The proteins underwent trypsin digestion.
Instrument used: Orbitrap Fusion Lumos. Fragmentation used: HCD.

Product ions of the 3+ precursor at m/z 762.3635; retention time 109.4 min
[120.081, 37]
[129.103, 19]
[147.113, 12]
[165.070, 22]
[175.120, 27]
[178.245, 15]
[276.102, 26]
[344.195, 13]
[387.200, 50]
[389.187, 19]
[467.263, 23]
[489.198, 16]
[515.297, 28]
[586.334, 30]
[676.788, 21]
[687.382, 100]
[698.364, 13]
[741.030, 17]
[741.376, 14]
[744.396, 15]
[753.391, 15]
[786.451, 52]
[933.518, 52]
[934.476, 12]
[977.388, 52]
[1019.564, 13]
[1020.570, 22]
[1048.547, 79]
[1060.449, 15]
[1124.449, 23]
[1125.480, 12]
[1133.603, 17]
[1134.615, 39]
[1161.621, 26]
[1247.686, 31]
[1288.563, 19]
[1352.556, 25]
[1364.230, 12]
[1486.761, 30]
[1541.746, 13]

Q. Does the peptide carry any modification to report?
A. Yes, the following: oxidation on M8.

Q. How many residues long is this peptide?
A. Number of residues: 20.

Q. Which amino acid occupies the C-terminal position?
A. R, arginine.

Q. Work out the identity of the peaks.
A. 120.081 -> immonium F; 175.120 -> y1; 344.195 -> y6++; 387.200 -> y3; 467.263 -> y8++; 489.198 -> b9++; 515.297 -> y4; 586.334 -> y5; 676.788 -> b12++; 687.382 -> y6; 741.030 -> precursor-CH4SO+++; 786.451 -> y7; 933.518 -> y8; 977.388 -> b9; 1048.547 -> y9; 1124.449 -> b10; 1161.621 -> y10; 1352.556 -> b12

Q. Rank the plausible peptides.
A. KPTADDSM(+15.99)DFLDFVTAKPDR
P(correct): 0.99

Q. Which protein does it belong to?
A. Nucleolar protein 16 (CELE_F49E2.5, A0A4V0IKJ7), residues 448 to 467.